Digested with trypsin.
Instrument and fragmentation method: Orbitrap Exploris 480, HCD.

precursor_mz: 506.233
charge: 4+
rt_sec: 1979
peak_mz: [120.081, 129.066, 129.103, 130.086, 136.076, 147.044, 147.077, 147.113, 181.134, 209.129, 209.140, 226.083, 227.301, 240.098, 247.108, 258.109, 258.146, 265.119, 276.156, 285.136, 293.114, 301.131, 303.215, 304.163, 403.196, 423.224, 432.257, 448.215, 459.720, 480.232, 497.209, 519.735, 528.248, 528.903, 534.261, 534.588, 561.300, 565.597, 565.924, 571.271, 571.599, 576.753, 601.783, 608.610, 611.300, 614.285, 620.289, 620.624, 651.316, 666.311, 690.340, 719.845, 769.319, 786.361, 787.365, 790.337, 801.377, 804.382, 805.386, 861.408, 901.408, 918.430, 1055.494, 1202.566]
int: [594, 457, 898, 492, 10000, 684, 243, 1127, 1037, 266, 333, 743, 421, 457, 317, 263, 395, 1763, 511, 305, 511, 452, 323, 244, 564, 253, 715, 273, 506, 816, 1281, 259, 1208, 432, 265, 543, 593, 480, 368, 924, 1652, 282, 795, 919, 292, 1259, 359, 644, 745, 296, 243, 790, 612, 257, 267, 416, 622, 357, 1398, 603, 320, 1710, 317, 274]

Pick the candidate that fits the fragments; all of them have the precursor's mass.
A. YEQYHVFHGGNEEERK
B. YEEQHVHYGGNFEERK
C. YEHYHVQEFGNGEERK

Option A, YEQYHVFHGGNEEERK. Matching b and y ions: 20 for A, 7 for B and 6 for C.

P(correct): 99%
Explained peaks: y1 147.11; y2 303.22; y3 432.26; y4 561.30; y5 690.34; y6 804.38; y7 861.41; y8 918.43; y8++ 459.72; y9 1055.49; y9++ 528.25; y10 1202.57; y10++ 601.78; y11++ 651.32; y12++ 719.85; y12+++ 480.23; y13++ 801.38; y13+++ 534.59; y15+++ 620.29; b2 293.11; y1-H2O 129.10; y1-NH3 130.09; y6-NH3 787.37; y8-NH3 901.41; y9-NH3++ 519.74; a2 265.12; internal EQ-H2O 240.10; internal EQ 258.11; internal FH 285.14; internal YH 301.13; Imm-F 120.08; Imm-Y 136.08; y15+++ isotope 620.62